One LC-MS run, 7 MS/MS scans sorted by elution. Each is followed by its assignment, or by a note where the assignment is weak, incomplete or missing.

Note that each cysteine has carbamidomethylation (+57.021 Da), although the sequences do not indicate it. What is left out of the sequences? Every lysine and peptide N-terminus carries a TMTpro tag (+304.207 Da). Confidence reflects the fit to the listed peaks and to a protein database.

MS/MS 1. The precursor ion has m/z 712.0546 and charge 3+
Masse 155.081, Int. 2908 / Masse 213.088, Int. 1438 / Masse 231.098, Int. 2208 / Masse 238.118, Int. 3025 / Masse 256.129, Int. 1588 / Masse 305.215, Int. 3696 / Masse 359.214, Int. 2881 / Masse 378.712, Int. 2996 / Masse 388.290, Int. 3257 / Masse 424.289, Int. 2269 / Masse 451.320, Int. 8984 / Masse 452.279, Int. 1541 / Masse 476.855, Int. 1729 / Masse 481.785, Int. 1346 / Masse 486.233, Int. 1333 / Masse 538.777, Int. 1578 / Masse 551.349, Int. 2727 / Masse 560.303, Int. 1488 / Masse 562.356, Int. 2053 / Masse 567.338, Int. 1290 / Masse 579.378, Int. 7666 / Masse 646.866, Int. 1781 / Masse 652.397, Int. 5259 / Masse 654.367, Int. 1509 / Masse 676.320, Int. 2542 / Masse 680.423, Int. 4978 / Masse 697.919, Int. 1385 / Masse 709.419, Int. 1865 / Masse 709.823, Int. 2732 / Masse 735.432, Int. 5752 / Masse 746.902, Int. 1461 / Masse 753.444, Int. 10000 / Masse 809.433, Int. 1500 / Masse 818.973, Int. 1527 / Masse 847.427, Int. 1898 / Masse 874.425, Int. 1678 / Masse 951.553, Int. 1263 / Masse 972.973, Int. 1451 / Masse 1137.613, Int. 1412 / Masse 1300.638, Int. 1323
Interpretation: FVTTPGTETSETQK
Assignment confidence: 0.99
Modified residues: only the fixed ones
Elemental formula: C81[13C]14H154N18[15N]4O32
Monoisotopic mass: 2133.1451 Da
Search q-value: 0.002
Ions assigned: b4 at 753.444, y1 at 451.320, y2 at 579.378, b4-H2O at 735.432, b3 at 652.397, y3 at 680.423, tag ion at 305.215, int. TPG-H2O at 238.118, int. PG at 155.081, b2 at 551.349, a1 at 424.289, int. TE at 231.098, y2-NH3 at 562.356, int. TPG at 256.129, b1 at 452.279, int. TE-H2O at 213.088, b8 at 1137.613

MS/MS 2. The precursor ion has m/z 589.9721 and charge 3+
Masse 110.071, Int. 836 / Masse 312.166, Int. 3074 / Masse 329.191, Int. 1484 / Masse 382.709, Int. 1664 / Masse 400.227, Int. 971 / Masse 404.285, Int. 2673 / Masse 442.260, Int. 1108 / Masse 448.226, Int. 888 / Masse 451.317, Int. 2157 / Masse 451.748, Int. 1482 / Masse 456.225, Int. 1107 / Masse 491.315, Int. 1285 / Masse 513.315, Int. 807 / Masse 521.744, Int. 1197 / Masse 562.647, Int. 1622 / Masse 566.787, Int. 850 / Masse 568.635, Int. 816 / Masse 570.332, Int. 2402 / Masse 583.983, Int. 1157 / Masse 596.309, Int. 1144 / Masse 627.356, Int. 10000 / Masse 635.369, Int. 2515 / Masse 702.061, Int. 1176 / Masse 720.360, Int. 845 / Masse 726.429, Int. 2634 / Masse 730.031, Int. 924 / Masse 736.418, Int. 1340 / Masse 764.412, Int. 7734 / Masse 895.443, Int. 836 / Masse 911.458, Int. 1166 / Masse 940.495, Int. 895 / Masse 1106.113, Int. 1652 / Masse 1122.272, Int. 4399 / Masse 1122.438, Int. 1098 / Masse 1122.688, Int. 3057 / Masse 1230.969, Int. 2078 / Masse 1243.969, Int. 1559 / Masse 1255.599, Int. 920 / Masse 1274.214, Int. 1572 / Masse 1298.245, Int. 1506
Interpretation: VSSGEMM(+15.99)VGGLAPGR
Assignment confidence: 0.55
Competing matches: VSSGEM(+15.99)MVGGLAPGR [0.45]
Same sequence; the site is what is uncertain.
Ions assigned for the leading candidate: y7 at 627.356, b5 at 764.412, y3-NH3 at 312.166, b1 at 404.285, y8 at 726.429, b4 at 635.369, y6 at 570.332, y3 at 329.191, a5 at 736.418, b2 at 491.315, y4 at 400.227, b10 at 1255.599, b6 at 895.443, y5 at 513.315

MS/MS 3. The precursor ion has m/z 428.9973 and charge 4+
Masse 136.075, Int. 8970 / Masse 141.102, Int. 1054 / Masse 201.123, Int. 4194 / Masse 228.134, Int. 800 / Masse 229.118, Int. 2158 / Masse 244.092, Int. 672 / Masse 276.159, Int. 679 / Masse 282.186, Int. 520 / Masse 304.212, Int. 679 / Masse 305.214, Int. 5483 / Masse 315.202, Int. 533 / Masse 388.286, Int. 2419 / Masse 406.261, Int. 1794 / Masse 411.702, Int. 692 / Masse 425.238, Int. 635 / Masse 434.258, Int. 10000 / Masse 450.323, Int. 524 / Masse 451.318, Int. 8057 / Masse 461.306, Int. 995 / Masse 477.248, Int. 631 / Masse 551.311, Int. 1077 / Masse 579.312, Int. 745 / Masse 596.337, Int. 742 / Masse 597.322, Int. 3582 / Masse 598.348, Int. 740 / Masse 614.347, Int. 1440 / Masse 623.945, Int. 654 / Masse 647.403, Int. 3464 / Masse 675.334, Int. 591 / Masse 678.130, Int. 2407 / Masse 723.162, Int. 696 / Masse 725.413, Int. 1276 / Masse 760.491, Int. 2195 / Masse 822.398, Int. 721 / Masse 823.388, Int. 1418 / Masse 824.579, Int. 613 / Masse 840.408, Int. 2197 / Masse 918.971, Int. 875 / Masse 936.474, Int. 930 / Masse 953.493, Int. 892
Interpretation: EYQDLLN(-17.03)VK
Assignment confidence: 0.70
Ions assigned: b1 at 434.258, Y immonium at 136.075, y1 at 451.318, tag ion at 305.214, int. DL-CO at 201.123, b2 at 597.322, y3 at 647.403, b4 at 840.408, y4 at 760.491, int. DL at 229.118, a1 at 406.261, b4-NH3 at 823.388, b5-NH3 at 936.474, b5 at 953.493, b2-H2O at 579.312, b4-H2O at 822.398, int. QD at 244.092

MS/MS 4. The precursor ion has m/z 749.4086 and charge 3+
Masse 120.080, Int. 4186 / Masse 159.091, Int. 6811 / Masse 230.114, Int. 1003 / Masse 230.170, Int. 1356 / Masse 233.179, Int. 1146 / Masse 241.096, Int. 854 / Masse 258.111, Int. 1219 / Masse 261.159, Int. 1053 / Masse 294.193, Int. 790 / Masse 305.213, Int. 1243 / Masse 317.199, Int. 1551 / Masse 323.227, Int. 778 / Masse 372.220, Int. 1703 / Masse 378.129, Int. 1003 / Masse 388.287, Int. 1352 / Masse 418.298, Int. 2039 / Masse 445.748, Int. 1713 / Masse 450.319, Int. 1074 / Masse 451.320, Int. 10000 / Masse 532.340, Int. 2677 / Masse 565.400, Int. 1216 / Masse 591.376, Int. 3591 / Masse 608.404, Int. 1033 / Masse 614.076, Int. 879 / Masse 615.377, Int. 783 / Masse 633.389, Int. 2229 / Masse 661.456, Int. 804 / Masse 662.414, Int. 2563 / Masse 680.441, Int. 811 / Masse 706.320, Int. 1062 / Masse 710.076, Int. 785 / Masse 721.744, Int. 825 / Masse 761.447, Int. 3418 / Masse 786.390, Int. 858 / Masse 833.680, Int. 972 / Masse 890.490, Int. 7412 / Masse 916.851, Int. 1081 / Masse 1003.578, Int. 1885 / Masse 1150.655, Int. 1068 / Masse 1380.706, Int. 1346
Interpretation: LNTQEIFDDWARK picked at isotope +2
Assignment confidence: 0.90
Modified residues: only the fixed ones
Elemental formula: C89[13C]14H160N22[15N]4O29
Monoisotopic mass: 2243.2196 Da
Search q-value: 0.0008
Ions assigned: y1 at 451.320, b5 at 890.490, W immonium at 159.091, F immonium at 120.080, b4 at 761.447, b2 at 532.340, b3 at 633.389, b1 at 418.298, b6 at 1003.578, b9 at 1380.706, tag ion at 305.213, int. QE at 258.111, b7 at 1150.655, int. IF at 261.159, int. TQ at 230.114, int. FDD at 378.129, b3-H2O at 615.377

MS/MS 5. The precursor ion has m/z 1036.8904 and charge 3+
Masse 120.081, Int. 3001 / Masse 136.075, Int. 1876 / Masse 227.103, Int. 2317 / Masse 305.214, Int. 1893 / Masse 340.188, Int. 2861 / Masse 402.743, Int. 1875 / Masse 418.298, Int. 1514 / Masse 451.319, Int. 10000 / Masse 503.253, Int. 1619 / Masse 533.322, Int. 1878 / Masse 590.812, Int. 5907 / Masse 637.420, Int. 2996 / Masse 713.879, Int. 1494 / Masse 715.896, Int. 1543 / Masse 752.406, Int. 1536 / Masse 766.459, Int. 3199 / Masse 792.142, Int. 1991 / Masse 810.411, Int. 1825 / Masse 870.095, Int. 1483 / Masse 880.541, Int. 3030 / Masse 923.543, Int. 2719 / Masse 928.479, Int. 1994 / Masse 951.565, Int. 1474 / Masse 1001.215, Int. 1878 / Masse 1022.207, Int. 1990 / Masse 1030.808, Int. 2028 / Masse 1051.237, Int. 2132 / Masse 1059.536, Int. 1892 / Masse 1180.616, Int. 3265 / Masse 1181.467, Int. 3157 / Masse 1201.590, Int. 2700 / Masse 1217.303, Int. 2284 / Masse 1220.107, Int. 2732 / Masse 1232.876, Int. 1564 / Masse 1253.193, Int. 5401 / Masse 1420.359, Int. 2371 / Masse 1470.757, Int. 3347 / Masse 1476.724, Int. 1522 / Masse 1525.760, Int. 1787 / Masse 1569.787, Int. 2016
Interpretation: LDVATDNFFQNPELYIRESVK picked at isotope +2
Assignment confidence: 0.35
Competing matches: LDVATDNFFQ(+0.98)NPELYIRESVK picked at isotope +1 [0.25]; LDVATDNFFQN(+0.98)PELYIRESVK picked at isotope +1 [0.20]
A deamidated peptide is hard to tell from a heavier isotope of the unmodified one.
Ions assigned for the leading candidate: y1 at 451.319, b8 at 1180.616, y4 at 766.459, F immonium at 120.081, y3 at 637.420, int. PEL at 340.188, b11 at 1569.787, tag ion at 305.214, b2 at 533.322, Y immonium at 136.075, int. PELY at 503.253, b1 at 418.298

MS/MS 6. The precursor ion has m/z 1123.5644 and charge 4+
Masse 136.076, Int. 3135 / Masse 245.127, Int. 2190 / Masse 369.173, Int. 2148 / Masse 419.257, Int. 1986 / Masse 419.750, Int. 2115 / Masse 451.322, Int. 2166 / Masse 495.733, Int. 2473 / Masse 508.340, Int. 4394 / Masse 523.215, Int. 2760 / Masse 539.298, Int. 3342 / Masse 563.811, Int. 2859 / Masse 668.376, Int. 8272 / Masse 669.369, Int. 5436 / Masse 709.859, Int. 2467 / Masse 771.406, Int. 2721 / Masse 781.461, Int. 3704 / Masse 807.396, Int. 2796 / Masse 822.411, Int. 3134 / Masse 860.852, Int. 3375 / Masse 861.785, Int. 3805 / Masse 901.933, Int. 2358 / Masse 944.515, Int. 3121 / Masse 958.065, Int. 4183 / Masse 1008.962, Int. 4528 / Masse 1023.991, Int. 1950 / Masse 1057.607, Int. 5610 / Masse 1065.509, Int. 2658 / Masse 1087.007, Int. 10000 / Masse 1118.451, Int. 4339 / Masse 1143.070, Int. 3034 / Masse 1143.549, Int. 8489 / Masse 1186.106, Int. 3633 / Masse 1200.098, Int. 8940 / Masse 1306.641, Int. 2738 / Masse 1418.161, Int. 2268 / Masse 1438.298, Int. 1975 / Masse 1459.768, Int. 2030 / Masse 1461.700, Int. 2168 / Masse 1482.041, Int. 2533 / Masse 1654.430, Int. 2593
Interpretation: NMQEPIALHEMDTSN(+0.98)GVLLPFYDPDTSIIYLCGK
Assignment confidence: 0.75
Ions assigned: b17²⁺ at 1087.007, b19²⁺ at 1200.098, b18²⁺ at 1143.549, y3 at 668.376, y6 at 1057.607, b15²⁺ at 1008.962, y2 at 508.340, y4 at 781.461, Y immonium at 136.076, y5 at 944.515, b4 at 807.396, int. PFYD at 523.215, int. PF at 245.127, y1 at 451.322, b1 at 419.257

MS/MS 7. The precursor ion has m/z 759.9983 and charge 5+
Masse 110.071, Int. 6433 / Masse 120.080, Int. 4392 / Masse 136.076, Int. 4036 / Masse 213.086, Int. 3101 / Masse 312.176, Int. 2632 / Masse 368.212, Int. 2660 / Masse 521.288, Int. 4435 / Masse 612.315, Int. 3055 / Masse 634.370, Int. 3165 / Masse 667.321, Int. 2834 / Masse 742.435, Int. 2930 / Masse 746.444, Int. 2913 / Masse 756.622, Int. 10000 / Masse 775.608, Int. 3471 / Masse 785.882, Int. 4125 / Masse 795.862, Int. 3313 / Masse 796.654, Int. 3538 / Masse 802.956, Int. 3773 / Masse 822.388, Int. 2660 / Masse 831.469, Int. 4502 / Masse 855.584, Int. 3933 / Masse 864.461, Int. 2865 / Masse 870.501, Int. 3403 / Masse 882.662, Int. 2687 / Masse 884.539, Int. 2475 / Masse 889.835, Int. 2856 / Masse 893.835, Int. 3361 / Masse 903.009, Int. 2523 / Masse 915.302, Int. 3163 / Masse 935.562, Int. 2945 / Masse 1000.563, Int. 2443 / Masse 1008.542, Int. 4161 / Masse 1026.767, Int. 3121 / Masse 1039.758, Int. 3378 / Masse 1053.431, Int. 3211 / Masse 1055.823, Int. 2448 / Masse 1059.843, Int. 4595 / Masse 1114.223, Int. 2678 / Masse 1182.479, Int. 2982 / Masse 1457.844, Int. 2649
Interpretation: DTLTEEETQFYISETVLAIDAIHQLGFIHR picked at isotope +2
Assignment confidence: 0.50
Competing matches: DTLTEEETQFYISETVLAIDAIHQ(+0.98)LGFIHR picked at isotope +1 [0.05]
A deamidated peptide is hard to tell from a heavier isotope of the unmodified one.
Ions assigned for the leading candidate: H immonium at 110.071, b2 at 521.288, F immonium at 120.080, Y immonium at 136.076, y7 at 870.501, b3 at 634.370, y6 at 742.435, b5 at 864.461, y2 at 312.176

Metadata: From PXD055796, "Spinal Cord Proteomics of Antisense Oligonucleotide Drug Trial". Organism(s): Homo sapiens. Sample conditions: run type: fraction series; material: spinal cord tissue; extract: high-pH reversed-phase peptide fraction; fraction: 86. For digestion, trypsin was used. MS/MS on Orbitrap Astral, fragmentation by HCD.